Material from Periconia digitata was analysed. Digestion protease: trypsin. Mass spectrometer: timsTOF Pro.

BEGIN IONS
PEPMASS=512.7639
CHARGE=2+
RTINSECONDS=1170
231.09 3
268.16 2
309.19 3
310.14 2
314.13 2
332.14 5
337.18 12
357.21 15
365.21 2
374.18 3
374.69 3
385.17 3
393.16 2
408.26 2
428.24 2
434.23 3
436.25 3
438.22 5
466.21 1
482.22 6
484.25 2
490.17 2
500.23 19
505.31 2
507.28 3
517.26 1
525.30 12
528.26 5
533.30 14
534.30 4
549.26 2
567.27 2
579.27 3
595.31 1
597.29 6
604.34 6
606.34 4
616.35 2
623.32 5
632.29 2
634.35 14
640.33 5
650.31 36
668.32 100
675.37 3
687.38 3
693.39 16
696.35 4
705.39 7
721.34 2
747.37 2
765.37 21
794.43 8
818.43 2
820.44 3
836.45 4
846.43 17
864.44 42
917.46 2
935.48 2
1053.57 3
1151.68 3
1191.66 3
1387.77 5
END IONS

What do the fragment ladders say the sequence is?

The precursor, m/z 512.7639 with charge state 2+, has neutral mass 1023.513 Da.

y ions read from the C-terminal end; the starting point is water plus a proton (19.018):
y ion 357.21: +338.19 = residues not identified by this step
y ion 428.24: +71.03 = A
y ion 525.30: +97.06 = P
y ion 693.39: +168.09 = a gap that may be A + P (this step gives no order)
y ion 794.43: +101.04 = T
Step from the final y ion to the whole peptide (MH+): 230.09 = a gap that may be E + T, or M + V (this step gives no order)

The b-ion series, read from the N-terminus, with a start of 1.007 (one proton):
b2 231.09: +230.08 = a gap that may be E + T (this step gives no order)
b3 332.14: +101.05 = T
b5 500.23: +168.09 = a gap that may be A + P (this step gives no order)
b6 597.29: +97.06 = P
b7 668.32: +71.03 = A
b8 765.37: +97.05 = P
b9 864.44: +99.07 = V
b10 935.48: +71.04 = A
MH+ minus water minus the last b ion: 71.03 = A

Putting the steps together: (230.08 Da)T(168.09 Da)PAPVAA. This is not a full sequence.

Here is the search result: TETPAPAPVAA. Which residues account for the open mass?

230.08 = TE (calculated 230.090)
168.09 = PA (calculated 168.090)
The peptide's calculated mass is 1023.524 Da.

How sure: very high, 99%
Peaks accounted for: 357.21 [y(4)], 428.24 [y(5)], 525.30 [y(6)], 693.39 [y(8)], 794.43 [y(9)], 231.09 [b(2)], 332.14 [b(3)], 500.23 [b(5)], 597.29 [b(6)], 668.32 [b(7)], 765.37 [b(8)], 864.44 [b(9)], 935.48 [b(10)], 314.13 [b(3)-18], 482.22 [b(5)-18], 579.27 [b(6)-18], 650.31 [b(7)-18], 846.43 [b(9)-18], 917.46 [b(10)-18], 640.33 [a(7)], 268.16 [int(APV)], 337.18 [int(PAPA)], 365.21 [int(PAPV)], 434.23 [int(PAPAP)], 436.25 [int(PAPVA)], 533.30 [int(PAPAPV)]